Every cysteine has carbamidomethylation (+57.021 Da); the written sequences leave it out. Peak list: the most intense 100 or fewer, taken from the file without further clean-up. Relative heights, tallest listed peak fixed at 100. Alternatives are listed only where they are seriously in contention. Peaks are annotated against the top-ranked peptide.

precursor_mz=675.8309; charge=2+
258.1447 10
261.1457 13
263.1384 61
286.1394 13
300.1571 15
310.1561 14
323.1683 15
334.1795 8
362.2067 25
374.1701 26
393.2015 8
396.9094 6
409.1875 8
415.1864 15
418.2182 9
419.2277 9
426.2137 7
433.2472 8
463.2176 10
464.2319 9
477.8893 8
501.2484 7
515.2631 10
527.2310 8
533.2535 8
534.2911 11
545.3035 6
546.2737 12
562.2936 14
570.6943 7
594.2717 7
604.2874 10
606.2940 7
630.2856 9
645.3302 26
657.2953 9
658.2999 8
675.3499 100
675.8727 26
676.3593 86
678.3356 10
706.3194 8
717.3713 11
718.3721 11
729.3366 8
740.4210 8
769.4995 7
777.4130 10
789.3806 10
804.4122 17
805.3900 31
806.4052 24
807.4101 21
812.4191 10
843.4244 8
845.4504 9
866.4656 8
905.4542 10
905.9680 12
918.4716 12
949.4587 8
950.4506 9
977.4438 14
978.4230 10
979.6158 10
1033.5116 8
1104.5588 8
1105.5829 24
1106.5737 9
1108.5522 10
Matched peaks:
- y(2), 261.1457
- b(2), 263.1384
- internal N[+0.9840]GL, 286.1394
- internal VAE, 300.1571
- internal YVA, 334.1795
- b(3), 362.2067
- internal N[+0.9840]GLE, 415.1864
- b(4), 433.2472
- internal YVAE, 463.2176
- a(5), 534.2911
- y(5), 546.2737
- b(5), 562.2936
- y(7), 789.3806
- b(7), 805.3900
- b(9), 977.4438
Best hit: VYVAEGWN[+0.9840]GLEL
Conf.: very likely
Could also be: n/a
Modifications: deamidation on N8
Chemical formula: C63H91N13O20
Precursor mass error: -2.3 ppm
Explained intensity: 25%
Bond coverage: 7 of 11
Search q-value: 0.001
Protein: Immunity MXAN-0049 protein domain-containing protein (MXAN_0046, Q1DG94)
Location: 201-212
Protein's organism: Myxococcus xanthus
Order taken from the database: V1-Y2, G6-W7, N8-G9, E11-L12

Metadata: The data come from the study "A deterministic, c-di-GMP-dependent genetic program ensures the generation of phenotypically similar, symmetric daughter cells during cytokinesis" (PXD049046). The sample was prepared from Myxococcus xanthus. The sample: material: cells; treatment: biotin 100 µM and cephalexin 35 µg/ml; time: 4 h; medium: 1% CTT liquid medium; extract: streptavidin enrichment of biotinylated proteins, on-bead tryptic digest. The peptides come from proteins digested with trypsin. Run on Orbitrap Exploris 480, fragmented with HCD.